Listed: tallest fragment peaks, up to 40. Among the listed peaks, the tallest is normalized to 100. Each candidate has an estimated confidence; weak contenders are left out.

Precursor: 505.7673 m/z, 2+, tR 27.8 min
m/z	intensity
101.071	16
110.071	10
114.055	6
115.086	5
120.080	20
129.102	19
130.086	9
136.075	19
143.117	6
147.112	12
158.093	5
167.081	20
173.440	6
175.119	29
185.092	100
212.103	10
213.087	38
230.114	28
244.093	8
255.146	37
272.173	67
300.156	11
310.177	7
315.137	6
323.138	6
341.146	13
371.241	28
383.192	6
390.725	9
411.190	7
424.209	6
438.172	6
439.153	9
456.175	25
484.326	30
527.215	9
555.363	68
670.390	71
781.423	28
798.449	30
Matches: {"[Delta:H(2)C(2)]-DAQDALVPR": 0.90}
Modifications: an acetaldehyde adduct on the N-terminus; Calculated monoisotopic mass: 1009.5193 Da; Precursor mass error: +0.8 ppm; Explained intensity: 75%; Cleavages seen: 7 of 8; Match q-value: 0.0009
Ion assignments: y1 at 175.119, y2 at 272.173, y3 at 371.241, y4 at 484.326, y5 at 555.363, y6 at 670.390, y7 at 798.449, b2 at 213.087, b3 at 341.146, b4 at 456.175, b5 at 527.215, y1-NH3 at 158.093, y2-NH3 at 255.146, y7-NH3 at 781.423, y7-H2O++ at 390.725, b3-H2O at 323.138, a1 at 114.055, a2 at 185.092, int(QD) at 244.093, int(DAL) at 300.156, immonium Q at 101.071

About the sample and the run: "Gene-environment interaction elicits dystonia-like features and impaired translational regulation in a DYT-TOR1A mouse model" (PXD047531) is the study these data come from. The sample material stems from Mus musculus. enzyme=trypsin. Instrument: Orbitrap Fusion, HCD.